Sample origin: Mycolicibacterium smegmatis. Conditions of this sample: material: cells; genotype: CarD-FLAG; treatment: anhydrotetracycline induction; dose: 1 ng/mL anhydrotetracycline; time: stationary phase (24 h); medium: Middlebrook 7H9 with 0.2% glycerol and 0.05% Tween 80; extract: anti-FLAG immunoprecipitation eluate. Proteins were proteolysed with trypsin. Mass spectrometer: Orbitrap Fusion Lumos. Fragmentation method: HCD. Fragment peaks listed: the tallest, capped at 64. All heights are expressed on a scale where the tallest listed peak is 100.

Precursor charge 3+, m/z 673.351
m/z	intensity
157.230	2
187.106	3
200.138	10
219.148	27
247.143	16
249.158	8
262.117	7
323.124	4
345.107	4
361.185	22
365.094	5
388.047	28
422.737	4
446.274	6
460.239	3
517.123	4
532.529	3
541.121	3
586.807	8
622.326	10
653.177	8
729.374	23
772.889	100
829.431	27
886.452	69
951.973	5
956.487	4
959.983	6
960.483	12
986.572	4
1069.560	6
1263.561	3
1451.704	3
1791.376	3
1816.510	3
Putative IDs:
1) VFNISDVAGAAENTANRLR (prob. 0.90)
Chemical formula: C85H140N28O29
Monoisotopic mass: 2017.0341 Da
Explained intensity: 75%
Bonds covered: 8 of 18
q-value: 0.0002
Protein: Tuberculin related peptide (MSMEG_0834, A0QQQ0)
Precursor neutral mass: 2017.031 Da
Fragment ions: 219.148 [a(2)] | 247.143 [b(2)] | 262.117 [int(FN)] | 361.185 [b(3)] | 422.737 [y(7)(2+)] | 586.807 [y(11)(2+)] | 622.326 [y(12)(2+)] | 729.374 [y(14)(2+)] | 772.889 [y(15)(2+)] | 829.431 [y(16)(2+)] | 886.452 [y(17)(2+)] | 956.487 [b(10)-H2O] | 959.983 [y(18)(2+)] | 960.483 [y(18)(2+) 13C]